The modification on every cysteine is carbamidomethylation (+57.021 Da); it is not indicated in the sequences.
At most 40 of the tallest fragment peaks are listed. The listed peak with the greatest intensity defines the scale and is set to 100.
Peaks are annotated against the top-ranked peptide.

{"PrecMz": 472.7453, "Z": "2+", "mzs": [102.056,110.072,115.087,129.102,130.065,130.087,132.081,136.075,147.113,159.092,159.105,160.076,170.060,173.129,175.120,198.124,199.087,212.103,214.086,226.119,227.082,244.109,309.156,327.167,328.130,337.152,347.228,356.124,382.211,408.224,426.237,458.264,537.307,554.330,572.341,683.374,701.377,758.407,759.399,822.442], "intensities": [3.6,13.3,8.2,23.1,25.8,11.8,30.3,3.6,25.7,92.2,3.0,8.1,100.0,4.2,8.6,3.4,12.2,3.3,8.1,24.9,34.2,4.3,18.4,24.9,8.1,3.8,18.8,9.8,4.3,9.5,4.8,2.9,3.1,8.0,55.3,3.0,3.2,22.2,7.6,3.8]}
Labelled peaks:
147.11  y1
347.23  y3
572.34  y5
701.38  y6
758.41  y7
244.11  b2
129.10  y1-H2O
130.09  y1-NH3
458.26  y4-NH3
554.33  y5-H2O
683.37  y6-H2O
309.16  int. PQT-H2O
327.17  int. PQT
426.24  int. PQTV
102.06  imm E
159.09  imm W
Interpretation: WGEPQTVK (confident)
PTMs: none
Calculated monoisotopic mass: 943.4763 Da
Mass error: -0.3 ppm
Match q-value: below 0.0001
Taxon: Neurospora crassa
Precursor neutral mass: 943.476 Da

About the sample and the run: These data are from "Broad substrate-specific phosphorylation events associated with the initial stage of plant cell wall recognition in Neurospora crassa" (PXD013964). The sample material stems from Neurospora crassa. Sample conditions: strain: FGSC 2489; genotype: wild type; medium: Vogel's salts, pre-grown on 2% sucrose; treatment: D-galacturonic acid + L-rhamnose; dose: 1 mM each; time: 2 minute. The proteins had been digested by trypsin. Analysis was carried out on Q Exactive.